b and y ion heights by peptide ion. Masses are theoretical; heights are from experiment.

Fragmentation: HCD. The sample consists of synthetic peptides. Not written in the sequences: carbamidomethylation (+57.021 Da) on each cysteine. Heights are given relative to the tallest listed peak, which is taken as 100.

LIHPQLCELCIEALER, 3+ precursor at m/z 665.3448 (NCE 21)
617.3253 / 100% (y5)
730.4094 / 74% (y6)
890.4400 / 61% (y7)
632.8125 / 47% (b10++)
991.5030 / 46% (b8)
1104.5870 / 46% (b9)
488.2827 / 43% (y4)
496.2551 / 33% (b8++)
552.7972 / 32% (b9++)
445.7237 / 24% (y7++)
1264.6177 / 20% (b10)
365.7083 / 19% (y6++)
417.2456 / 18% (y3)
689.3545 / 18% (b11++)
753.8758 / 16% (b12++)
304.1616 / 13% (y2)
884.4294 / 12% (y14++)
789.3943 / 11% (b13++)
502.2657 / 9% (y8++)
702.4297 / 9% (b6)
1003.5241 / 8% (y8)
175.1190 / 7% (y1)
862.4604 / 6% (b7)
227.1754 / 6% (b2)
431.7338 / 5% (b7++)
1377.7018 / 4% (b11)
589.3456 / 3% (b5)
815.9000 / 3% (y13++)
940.9715 / 2% (y15++)
309.1663 / 2% (y5++)

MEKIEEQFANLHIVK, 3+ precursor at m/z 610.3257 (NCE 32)
794.4883 / 100% (y7)
723.4512 / 81% (y6)
941.5567 / 58% (y8)
496.3242 / 49% (y4)
147.1128 / 48% (y1)
784.9434 / 44% (y13++)
389.1853 / 40% (b3)
888.4131 / 39% (b7)
246.1812 / 37% (y2)
261.0904 / 36% (b2)
609.4083 / 30% (y5)
502.2694 / 28% (b4)
359.2653 / 27% (y3)
849.4647 / 26% (y14++)
444.7102 / 25% (b7++)
760.3546 / 25% (b6)
735.8559 / 23% (b12++)
631.3120 / 18% (b5)
397.7478 / 18% (y7++)
471.2820 / 17% (y8++)
720.8959 / 13% (y12++)
362.2292 / 10% (y6++)
664.3539 / 9% (y11++)
380.6809 / 8% (b6++)
518.2444 / 8% (b8++)
792.3979 / 8% (b13++)
1035.4816 / 7% (b8)
1069.6152 / 6% (y9)
1327.7004 / 6% (y11)
1198.6578 / 6% (y10)
841.9322 / 6% (b14++)
610.7844 / 5% (b10++)
248.6657 / 5% (y4++)
599.8326 / 5% (y10++)
1333.6456 / 5% (b11)
1220.5616 / 4% (b10)
305.2078 / 4% (y5++)
667.3265 / 4% (b11++)
553.7630 / 3% (b9++)
535.3113 / 3% (y9++)
1106.5187 / 3% (b9)
1440.7845 / 2% (y12)
316.1596 / 1% (b5++)

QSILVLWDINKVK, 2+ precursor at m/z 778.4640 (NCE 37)
1015.5935 / 100% (y8)
329.1819 / 88% (b3)
902.5094 / 80% (y7)
216.0979 / 66% (b2)
601.4032 / 56% (y5)
716.4301 / 48% (y6)
1114.6619 / 47% (y9)
488.3191 / 36% (y4)
442.2660 / 30% (b4)
1227.7460 / 28% (y10)
374.2762 / 23% (y3)
147.1128 / 20% (y1)
246.1812 / 18% (y2)
541.3344 / 4% (b5)

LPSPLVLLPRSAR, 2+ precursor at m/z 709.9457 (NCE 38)
175.1190 / 100% (y1)
561.3613 / 91% (y10++)
653.4037 / 85% (y12++)
211.1441 / 72% (b2)
604.8773 / 30% (y11++)
298.1761 / 25% (b3)
812.5101 / 22% (y7)
395.2289 / 20% (b4)
586.3420 / 16% (y5)
1121.7153 / 14% (y10)
699.4260 / 12% (y6)
333.1881 / 7% (y3)
1208.7473 / 7% (y11)
911.5785 / 6% (y8)
607.3813 / 6% (b6)

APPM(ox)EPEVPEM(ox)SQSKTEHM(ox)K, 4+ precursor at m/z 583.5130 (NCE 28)
732.8265 / 100% (y12++)
488.8868 / 83% (y12+++)
768.3232 / 50% (b7)
867.3917 / 23% (b8)
542.2279 / 11% (b5)
619.7788 / 7% (y10++)
782.3607 / 5% (y13++)
684.3001 / 5% (y11++)
721.6516 / 5% (y18+++)
521.9095 / 4% (y13+++)
661.2974 / 3% (y5)
147.1128 / 2% (y1)
413.1853 / 2% (b4)
689.3007 / 2% (y17+++)
169.0972 / 2% (b2)
431.2071 / 2% (y3)